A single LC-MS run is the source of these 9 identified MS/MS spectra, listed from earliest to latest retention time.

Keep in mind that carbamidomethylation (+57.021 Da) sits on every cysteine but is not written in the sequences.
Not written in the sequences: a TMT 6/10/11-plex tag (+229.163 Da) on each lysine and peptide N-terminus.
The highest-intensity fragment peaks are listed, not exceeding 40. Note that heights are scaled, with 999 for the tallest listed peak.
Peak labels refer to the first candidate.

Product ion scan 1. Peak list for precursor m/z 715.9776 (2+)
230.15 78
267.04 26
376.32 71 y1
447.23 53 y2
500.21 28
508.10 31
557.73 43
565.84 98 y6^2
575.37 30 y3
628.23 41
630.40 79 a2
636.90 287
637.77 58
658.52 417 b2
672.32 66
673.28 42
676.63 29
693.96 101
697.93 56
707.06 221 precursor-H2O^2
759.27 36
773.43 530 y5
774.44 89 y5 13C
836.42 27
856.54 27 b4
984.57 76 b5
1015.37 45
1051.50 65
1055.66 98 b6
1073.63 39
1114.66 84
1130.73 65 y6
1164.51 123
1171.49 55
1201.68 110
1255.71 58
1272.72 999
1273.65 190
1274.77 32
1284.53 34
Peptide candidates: {"AKPTQAK": "secure, 99%"}
Formula: C56[13C]12H118N13[15N]3O16; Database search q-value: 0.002; Taxon: Escherichia coli; Neutral mass: 1429.941 Da

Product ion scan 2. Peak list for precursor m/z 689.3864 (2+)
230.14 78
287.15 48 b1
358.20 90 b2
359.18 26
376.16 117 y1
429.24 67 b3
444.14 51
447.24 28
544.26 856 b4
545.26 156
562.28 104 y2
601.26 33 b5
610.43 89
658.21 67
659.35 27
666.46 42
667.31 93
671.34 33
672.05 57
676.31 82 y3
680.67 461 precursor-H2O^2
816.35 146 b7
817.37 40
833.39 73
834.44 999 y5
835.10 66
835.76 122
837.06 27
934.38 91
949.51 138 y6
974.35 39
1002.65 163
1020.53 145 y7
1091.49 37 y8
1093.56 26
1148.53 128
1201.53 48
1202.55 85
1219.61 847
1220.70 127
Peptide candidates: {"GAADGTNWK": "secure, 99%"}
Formula: C55[13C]8H98N14[15N]2O18; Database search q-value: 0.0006; Taxon: Escherichia coli; Neutral mass: 1376.758 Da

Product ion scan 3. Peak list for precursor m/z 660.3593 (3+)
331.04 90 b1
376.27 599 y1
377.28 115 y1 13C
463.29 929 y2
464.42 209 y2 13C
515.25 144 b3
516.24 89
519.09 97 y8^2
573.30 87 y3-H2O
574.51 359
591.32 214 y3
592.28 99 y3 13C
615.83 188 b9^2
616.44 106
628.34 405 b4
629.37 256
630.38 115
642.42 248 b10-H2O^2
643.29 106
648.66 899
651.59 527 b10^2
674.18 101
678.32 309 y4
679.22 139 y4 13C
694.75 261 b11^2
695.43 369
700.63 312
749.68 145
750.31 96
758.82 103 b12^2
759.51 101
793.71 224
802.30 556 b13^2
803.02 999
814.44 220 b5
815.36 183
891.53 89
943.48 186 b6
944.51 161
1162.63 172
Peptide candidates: {"TAIIWEGDDASQSK": "secure, 99%"}
Formula: C81[13C]8H141N19[15N]2O29; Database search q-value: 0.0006; Taxon: Escherichia coli; Neutral mass: 1978.056 Da

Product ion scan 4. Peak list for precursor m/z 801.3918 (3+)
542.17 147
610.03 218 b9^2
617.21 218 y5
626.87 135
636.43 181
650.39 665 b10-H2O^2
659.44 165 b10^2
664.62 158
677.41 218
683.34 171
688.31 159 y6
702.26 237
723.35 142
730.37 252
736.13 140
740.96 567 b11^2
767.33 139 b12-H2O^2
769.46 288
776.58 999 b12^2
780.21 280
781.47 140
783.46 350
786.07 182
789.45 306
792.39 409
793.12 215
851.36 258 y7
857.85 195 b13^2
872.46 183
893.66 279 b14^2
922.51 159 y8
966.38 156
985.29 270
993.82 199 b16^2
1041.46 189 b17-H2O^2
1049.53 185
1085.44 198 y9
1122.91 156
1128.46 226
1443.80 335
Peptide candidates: {"SGECPPPYTVYAYANSLQR": "probable, 90%"}
Formula: C104[13C]4H161N26[15N]O33S; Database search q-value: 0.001; Taxon: Escherichia coli; Neutral mass: 2401.154 Da

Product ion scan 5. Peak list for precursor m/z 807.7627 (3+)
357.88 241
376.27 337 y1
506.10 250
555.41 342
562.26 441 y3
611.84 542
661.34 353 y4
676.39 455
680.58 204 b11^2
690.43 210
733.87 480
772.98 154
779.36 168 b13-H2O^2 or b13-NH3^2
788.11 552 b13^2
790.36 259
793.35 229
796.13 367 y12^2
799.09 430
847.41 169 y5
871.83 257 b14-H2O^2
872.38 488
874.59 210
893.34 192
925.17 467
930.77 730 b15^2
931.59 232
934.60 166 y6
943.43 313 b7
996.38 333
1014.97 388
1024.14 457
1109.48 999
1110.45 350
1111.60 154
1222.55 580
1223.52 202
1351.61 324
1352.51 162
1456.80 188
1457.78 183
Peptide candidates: {"LEAGETLSAEEQSWVDAK": "probable, 90%"}
Formula: C100[13C]8H171N23[15N]2O37; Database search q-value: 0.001; Taxon: Escherichia coli; Neutral mass: 2420.266 Da

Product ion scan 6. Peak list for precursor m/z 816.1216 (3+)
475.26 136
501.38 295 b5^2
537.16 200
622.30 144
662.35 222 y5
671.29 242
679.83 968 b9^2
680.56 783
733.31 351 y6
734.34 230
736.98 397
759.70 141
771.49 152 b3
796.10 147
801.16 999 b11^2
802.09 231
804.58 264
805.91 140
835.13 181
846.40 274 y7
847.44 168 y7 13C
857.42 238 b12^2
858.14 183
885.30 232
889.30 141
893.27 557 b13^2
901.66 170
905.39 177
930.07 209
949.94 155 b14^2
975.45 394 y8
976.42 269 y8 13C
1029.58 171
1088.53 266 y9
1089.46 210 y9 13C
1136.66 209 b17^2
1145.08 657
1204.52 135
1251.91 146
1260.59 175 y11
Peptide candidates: {"KALTEANGDIELAIENMR": "secure, 99%"}
Formula: C99[13C]8H182N26[15N]2O34S; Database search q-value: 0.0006; Taxon: Escherichia coli; Neutral mass: 2445.343 Da

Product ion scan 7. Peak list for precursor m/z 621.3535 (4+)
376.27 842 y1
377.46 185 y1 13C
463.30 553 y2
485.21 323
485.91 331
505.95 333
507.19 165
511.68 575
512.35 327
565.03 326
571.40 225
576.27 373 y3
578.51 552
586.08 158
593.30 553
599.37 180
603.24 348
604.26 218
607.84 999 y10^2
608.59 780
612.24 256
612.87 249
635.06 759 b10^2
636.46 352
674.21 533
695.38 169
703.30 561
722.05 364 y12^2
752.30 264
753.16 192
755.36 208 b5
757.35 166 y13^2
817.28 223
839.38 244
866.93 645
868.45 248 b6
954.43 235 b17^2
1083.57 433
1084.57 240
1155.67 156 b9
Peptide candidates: {"LGPEEITADIPNVGEAALSK": "probable, 90%"}
Formula: C104[13C]8H186N24[15N]2O36; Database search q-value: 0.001; Taxon: Escherichia coli; Neutral mass: 2481.385 Da

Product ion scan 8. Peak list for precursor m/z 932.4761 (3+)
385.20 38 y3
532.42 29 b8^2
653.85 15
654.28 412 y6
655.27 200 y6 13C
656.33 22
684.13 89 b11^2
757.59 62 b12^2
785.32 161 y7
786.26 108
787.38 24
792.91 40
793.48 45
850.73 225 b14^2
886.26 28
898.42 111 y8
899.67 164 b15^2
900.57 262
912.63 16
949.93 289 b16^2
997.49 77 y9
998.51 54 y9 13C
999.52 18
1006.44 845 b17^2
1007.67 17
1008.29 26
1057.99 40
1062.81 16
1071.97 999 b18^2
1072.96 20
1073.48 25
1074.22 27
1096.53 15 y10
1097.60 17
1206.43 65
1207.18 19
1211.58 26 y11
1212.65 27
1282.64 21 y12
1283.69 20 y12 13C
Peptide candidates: {"ATPHINAEMGDFADVVLMPGDPLR": "probable, 90%"}
Formula: C120[13C]4H196N31[15N]O37S2; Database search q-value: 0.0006; Taxon: Escherichia coli; Neutral mass: 2794.406 Da

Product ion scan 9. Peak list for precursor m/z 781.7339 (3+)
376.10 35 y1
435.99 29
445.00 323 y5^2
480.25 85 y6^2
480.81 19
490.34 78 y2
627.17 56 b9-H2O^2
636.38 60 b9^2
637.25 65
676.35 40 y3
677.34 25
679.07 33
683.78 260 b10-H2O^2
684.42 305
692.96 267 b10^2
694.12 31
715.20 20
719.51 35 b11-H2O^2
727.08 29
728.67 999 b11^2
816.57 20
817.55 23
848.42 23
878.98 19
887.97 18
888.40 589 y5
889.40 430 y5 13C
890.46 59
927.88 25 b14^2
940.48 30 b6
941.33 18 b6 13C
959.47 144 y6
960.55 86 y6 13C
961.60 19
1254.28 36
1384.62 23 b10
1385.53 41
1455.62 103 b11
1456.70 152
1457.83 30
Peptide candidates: {"VFMADFEDSLAPDWNK": "probable, 90%"}
Formula: C102[13C]8H161N21[15N]2O31S; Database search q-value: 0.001; Taxon: Escherichia coli; Neutral mass: 2342.180 Da

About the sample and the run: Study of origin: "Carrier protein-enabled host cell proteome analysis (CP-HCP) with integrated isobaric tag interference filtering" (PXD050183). Organism of origin: Escherichia coli. Sample details: strain: DH5-alpha; material: cell lysate digest; medium: LB broth. Digest: trypsin. MS instrument: Orbitrap Fusion | fragmentation: CID. Fragments were measured at unit resolution, so match them within 0.5 m/z.